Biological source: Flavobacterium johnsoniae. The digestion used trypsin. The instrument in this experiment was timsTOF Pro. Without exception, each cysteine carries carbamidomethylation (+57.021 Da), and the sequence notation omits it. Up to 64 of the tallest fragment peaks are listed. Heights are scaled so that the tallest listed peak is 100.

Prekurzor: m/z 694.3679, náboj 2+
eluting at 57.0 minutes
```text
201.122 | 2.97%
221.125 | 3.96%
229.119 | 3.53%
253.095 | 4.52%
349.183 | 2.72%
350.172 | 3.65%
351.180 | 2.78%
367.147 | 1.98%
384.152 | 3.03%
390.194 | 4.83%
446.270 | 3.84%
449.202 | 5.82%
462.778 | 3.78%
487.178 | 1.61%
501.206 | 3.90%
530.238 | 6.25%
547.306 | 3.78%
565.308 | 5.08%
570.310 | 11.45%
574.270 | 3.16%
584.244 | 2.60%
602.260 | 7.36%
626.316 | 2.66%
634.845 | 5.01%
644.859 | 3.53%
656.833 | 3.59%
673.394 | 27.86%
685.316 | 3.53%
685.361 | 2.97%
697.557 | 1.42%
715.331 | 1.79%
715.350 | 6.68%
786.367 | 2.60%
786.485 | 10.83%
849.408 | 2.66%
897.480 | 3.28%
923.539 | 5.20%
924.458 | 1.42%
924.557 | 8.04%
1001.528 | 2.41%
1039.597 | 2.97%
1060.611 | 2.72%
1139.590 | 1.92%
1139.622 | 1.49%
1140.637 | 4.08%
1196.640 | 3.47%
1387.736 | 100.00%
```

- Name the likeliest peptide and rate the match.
    TFTDHINIASIR | very high

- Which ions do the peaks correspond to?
  1387.736 precursor, 673.394 y_6, 570.310 y_10++, 786.485 y_7, 602.260 b_5, 715.350 b_6, 923.539 y_8, 634.845 y_11-H2O++, 221.125 a_2, 446.270 y_4, 350.172 b_3, 685.361 precursor-H2O++, 584.244 b_5-H2O, 1139.622 y_10, 924.458 b_8-H2O

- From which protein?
  TonB-linked outer membrane protein, SusC/RagA family (SAMN05444388_102201, A0A1M5IPM4), residues 1055 to 1066.

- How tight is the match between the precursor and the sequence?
  Error in ppm: -3.1 (calculated m/z 694.3701).

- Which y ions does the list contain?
  y4, y6, y7, y8 and y10.